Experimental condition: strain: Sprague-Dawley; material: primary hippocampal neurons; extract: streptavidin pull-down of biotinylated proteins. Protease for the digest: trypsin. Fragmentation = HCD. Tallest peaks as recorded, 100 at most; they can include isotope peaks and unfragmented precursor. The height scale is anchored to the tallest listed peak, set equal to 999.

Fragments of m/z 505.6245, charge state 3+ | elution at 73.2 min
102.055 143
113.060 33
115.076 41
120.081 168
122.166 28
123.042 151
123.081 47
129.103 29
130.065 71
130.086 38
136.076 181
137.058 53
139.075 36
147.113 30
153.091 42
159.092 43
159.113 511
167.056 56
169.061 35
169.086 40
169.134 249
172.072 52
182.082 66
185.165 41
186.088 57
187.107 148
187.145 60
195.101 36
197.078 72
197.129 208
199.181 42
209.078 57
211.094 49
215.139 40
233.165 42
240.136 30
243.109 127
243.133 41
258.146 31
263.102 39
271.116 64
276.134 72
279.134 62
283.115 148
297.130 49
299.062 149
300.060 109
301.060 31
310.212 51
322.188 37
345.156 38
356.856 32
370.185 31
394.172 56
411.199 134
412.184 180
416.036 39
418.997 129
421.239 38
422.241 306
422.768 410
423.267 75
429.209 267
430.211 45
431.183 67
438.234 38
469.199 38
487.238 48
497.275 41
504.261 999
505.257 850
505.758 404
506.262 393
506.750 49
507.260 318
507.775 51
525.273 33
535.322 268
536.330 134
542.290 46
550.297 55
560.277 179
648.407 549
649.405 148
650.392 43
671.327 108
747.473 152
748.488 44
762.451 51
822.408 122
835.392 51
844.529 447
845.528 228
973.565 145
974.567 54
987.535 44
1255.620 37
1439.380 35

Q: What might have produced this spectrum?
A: SVGNAIEPVILFQK
Probability: 0.99
Not ruled out: -

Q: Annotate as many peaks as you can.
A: y1 at 147.113, y3 at 422.241, y4 at 535.322, y5 at 648.407, y6 at 747.473, y7 at 844.529, y7++ at 422.768, y8 at 973.565, b2 at 187.107, b5 at 429.209, b6 at 542.290, b7 at 671.327, y1-H2O at 129.103, y1-NH3 at 130.086, y2-NH3 at 258.146, b5-H2O at 411.199, b5-NH3 at 412.184, b6-NH3 at 525.273, a2 at 159.113, int(PV-CO) at 169.134, int(GN) at 172.072, int(NA) at 186.088, int(PV) at 197.129, int(IE-CO) at 215.139, int(GNA) at 243.109, int(IE) at 243.133, int(FQ) at 276.134, int(PVI) at 310.212, imm. E at 102.055, imm. F at 120.081, y7++ isotope at 423.267, b5 isotope at 430.211, y4 isotope at 536.330, y5 isotope at 649.405, y7 isotope at 845.528, y8 isotope at 974.567

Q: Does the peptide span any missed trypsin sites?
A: It has none.

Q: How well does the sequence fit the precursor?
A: Error +0.8 ppm vs. calculated m/z 505.6241.